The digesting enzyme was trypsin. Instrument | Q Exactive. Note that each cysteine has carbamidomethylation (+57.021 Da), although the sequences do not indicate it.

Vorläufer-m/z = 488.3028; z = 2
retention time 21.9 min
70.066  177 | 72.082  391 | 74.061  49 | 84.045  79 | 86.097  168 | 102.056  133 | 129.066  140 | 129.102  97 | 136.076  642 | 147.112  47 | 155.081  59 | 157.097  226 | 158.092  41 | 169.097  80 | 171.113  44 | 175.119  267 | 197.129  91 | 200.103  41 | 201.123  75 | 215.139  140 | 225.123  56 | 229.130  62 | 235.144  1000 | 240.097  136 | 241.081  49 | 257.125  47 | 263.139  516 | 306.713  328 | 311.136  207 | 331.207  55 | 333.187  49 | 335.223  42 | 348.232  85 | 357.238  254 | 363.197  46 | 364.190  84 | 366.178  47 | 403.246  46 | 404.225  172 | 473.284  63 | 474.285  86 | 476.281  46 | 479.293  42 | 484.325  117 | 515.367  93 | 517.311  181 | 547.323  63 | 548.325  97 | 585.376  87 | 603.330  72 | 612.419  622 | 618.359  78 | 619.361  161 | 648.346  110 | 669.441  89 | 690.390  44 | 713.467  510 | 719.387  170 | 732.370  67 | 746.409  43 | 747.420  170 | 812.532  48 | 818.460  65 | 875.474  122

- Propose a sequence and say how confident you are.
  * YVTPLVRK [99%]

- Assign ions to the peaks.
  70.07 imm. P, 72.08 imm. V, 74.06 imm. T, 86.10 imm. L/I, 129.10 y1-H2O, 136.08 imm. Y, 147.11 y1, 201.12 internal VT, 235.14 a2, 263.14 b2, 306.71 y5++, 348.23 y6-H2O++, 357.24 y6++, 364.19 b3, 479.29 parent-H2O++, 515.37 y4, 612.42 y5, 713.47 y6, 812.53 y7
Probable co-eluting peptide: VGAGAAALSTR, 2+, precursor 487.28. Ions: 157.10 b2, 175.12 y1, 363.20 y3, 476.28 y4, 547.32 y5, 618.36 y6